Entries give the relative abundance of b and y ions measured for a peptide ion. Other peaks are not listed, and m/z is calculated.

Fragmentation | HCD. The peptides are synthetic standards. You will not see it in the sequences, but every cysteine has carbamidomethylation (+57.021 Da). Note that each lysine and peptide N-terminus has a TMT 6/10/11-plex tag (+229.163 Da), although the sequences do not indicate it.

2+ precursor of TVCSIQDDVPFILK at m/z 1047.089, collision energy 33
331.218 = 45.0 = b1
376.276 = 100.0 = y1
430.286 = 45.0 = b2
489.360 = 65.0 = y2
590.317 = 25.0 = b3
602.444 = 24.0 = y3
677.349 = 28.0 = b4
749.512 = 5.0 = y4
790.433 = 27.0 = b5
846.565 = 90.0 = y5
918.492 = 14.0 = b6
945.633 = 31.0 = y6
1033.519 = 23.0 = b7
1060.660 = 17.0 = y7
1148.546 = 49.0 = b8
1175.687 = 8.0 = y8
1247.614 = 35.0 = b9
1303.746 = 8.0 = y9
1344.667 = 1.0 = b10
1416.830 = 2.0 = y10
1491.735 = 3.0 = b11
1503.862 = 2.0 = y11
1604.819 = 2.0 = b12
1663.893 = 2.0 = y12

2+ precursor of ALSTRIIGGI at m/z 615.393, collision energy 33
132.102 = 23.2 = y1
189.123 = 20.7 = y2
246.145 = 35.4 = y3
301.207 = 98.8 = b1
359.229 = 20.7 = y4
379.740 = 100.0 = b5²⁺
414.291 = 61.0 = b2
436.282 = 42.7 = b6²⁺
492.824 = 68.3 = b7²⁺
501.323 = 23.2 = b3
521.335 = 53.7 = b8²⁺
549.845 = 61.0 = b9²⁺
602.371 = 9.8 = b4
628.414 = 9.8 = y6
729.462 = 17.1 = y7
816.494 = 53.7 = y8
929.578 = 80.5 = y9

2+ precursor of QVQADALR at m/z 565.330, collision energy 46
175.119 = 100.0 = y1
288.203 = 9.0 = y2
358.229 = 52.0 = b1
359.240 = 62.0 = y3
457.297 = 28.0 = b2
474.267 = 3.0 = y4
545.304 = 2.0 = y5
585.356 = 24.0 = b3
656.393 = 4.0 = b4
673.363 = 3.0 = y6
771.420 = 44.0 = b5
772.431 = 24.0 = y7
842.457 = 5.0 = b6

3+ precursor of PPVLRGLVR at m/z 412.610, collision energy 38
175.119 = 100.0 = y1
274.187 = 10.0 = y2
300.701 = 4.0 = y5²⁺
327.223 = 47.0 = b1
357.243 = 5.0 = y6²⁺
387.271 = 7.0 = y3
396.768 = 13.0 = b5²⁺
406.777 = 2.0 = y7²⁺
424.276 = 6.0 = b2
425.279 = 23.0 = b6²⁺
444.293 = 66.0 = y4
455.303 = 32.0 = y8²⁺
481.821 = 36.0 = b7²⁺
523.344 = 71.0 = b3
600.394 = 1.0 = y5
636.428 = 12.0 = b4
713.478 = 1.0 = y6
909.599 = 9.0 = y8
962.635 = 2.0 = b7